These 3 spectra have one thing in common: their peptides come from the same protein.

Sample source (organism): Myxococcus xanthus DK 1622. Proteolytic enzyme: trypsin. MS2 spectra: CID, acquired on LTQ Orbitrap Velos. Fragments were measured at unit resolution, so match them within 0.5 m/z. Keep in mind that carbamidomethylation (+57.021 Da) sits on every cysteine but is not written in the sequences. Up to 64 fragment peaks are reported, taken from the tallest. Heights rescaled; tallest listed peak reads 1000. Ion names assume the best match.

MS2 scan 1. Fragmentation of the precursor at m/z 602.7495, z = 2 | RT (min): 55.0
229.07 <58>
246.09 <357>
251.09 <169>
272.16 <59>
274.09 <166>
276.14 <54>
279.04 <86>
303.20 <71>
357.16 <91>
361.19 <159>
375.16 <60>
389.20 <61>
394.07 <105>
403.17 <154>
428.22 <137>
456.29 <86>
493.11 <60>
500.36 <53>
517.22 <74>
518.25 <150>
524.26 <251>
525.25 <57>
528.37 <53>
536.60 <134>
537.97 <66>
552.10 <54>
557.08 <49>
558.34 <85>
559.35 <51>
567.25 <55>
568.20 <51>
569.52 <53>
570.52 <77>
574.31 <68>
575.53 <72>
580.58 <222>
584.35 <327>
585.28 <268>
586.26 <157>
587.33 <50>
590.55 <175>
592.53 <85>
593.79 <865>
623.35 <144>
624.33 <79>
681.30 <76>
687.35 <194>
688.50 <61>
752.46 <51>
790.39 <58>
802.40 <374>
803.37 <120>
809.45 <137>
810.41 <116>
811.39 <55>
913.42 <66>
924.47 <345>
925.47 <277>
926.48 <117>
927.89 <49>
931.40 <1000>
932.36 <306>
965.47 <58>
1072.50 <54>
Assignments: 246.09 (a2), 272.16 (y2-H2O), 274.09 (b2), 361.19 (y3), 375.16 (a3), 403.17 (b3), 518.25 (b4), 524.26 (y4), 525.25 (y4 iso1), 593.79 (precursor-H2O²⁺), 681.30 (b5), 687.35 (y5), 688.50 (y5 iso1), 802.40 (y6), 803.37 (y6 iso1), 913.42 (y7-H2O), 931.40 (y7), 932.36 (y7 iso1)
Assignment: CIEDYYADR (98%)

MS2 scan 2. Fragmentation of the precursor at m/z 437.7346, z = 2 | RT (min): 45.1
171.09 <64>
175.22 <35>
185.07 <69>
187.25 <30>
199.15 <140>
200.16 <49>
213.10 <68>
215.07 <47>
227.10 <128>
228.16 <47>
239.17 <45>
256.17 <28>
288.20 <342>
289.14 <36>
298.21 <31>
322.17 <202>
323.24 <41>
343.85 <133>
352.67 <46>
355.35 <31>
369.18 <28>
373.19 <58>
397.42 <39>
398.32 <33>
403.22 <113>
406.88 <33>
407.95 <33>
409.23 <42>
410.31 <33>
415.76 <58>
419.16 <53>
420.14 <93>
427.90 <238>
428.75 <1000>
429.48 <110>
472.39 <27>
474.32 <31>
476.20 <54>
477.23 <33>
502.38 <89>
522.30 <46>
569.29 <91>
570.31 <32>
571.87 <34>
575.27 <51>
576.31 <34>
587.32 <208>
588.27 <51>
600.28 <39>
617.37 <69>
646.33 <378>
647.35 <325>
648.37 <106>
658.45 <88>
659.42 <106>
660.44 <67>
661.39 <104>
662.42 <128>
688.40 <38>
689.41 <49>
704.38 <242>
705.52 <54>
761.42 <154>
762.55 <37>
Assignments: 171.09 (b2), 175.22 (y1), 288.20 (y2), 343.85 (y6-H2O²⁺), 373.19 (b4), 403.22 (y3), 428.75 (precursor-H2O²⁺), 472.39 (b5), 502.38 (y4), 569.29 (b6-H2O), 570.31 (b6-H2O iso1), 587.32 (b6), 588.27 (b6 iso1), 617.37 (y5), 704.38 (y6), 705.52 (y6 iso1), 761.42 (y7), 762.55 (y7 iso1)
Assignment: LGSDVDIR (99%)

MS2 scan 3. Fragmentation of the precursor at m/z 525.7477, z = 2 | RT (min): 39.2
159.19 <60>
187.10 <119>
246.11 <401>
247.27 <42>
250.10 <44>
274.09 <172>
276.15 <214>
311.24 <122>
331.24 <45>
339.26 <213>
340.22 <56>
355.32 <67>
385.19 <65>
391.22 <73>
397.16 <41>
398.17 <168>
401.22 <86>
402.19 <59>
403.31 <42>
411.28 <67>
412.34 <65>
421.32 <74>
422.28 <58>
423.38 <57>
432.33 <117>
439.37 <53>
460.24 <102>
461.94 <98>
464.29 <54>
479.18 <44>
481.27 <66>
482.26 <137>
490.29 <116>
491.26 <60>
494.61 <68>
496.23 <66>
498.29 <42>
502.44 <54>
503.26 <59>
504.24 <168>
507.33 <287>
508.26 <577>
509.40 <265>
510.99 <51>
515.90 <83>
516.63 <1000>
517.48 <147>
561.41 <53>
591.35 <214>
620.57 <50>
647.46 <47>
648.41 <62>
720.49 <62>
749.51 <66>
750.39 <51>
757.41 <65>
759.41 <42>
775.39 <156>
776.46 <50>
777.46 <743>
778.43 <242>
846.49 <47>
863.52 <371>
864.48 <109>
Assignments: 246.11 (a2), 274.09 (b2), 276.15 (y2), 331.24 (b3), 391.22 (y3), 460.24 (b4), 490.29 (y4), 516.63 (precursor-H2O²⁺), 561.41 (b5), 591.35 (y5), 720.49 (y6), 757.41 (b7-H2O), 759.41 (y7-H2O), 775.39 (b7), 776.46 (b7 iso1), 777.46 (y7), 778.43 (y7 iso1)
Assignment: CIGETVDTR (99%)

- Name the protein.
  Glu/Leu/Phe/Val dehydrogenase family protein (MXAN_4327, Q1D4C2).

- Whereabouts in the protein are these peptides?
  LGSDVDIR (97-104), CIEDYYADR (270-278), CIGETVDTR (479-487).

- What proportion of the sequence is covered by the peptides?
  In residues: 26 of 509, or 5%.